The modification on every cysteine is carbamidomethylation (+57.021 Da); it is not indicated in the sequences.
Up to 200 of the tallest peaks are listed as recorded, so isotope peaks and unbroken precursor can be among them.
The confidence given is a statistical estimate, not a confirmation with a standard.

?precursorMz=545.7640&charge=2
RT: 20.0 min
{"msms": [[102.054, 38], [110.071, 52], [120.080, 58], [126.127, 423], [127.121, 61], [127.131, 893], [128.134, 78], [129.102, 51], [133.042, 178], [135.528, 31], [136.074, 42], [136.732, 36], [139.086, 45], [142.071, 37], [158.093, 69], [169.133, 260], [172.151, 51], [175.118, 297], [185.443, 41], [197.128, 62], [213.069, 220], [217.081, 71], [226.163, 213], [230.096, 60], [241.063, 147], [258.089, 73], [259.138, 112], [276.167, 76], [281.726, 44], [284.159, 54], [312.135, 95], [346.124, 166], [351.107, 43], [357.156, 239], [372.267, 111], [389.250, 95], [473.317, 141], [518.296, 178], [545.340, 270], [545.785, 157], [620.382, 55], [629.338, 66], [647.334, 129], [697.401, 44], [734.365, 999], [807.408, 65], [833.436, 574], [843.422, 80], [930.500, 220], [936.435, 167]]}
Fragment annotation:
mz,ion
102.054,immonium E
133.042,a(1)
158.093,y(1)-NH3
169.133,internal-PV-CO
175.118,y(1)
197.128,internal-PV
217.081,internal-SE
230.096,a(2)
258.089,b(2)
259.138,y(2)-NH3
276.167,y(2)
284.159,internal-PVS
346.124,internal-SEE
357.156,b(3)
389.250,y(3)
518.296,y(4)
647.334,y(5)
734.365,y(6)
833.436,y(7)
930.500,y(8)
Possible sequences:
1) CPVSEEITR (prob. 0.99)
Chemical formula: C44H75N13O17S
Monoisotopic mass: 1089.5125 Da
Matched intensity: 51%
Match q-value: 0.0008
Taxon: Actinosynnema pretiosum
Measured neutral mass: 1089.513 Da
Order taken from the database: none

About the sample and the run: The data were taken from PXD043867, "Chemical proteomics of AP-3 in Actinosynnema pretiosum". Sample species: Actinosynnema pretiosum. The sample: strain: ATCC 31280; material: mycelium cell lysate; genotype: wild type; extract: photoaffinity probe pull-down, streptavidin enrichment; tmt mix: dead-YNE control probe (126) and QG-YNE AP-3 probe (127). Protein cleavage by trypsin. The spectra come from Orbitrap Fusion Lumos, and fragmentation was by HCD.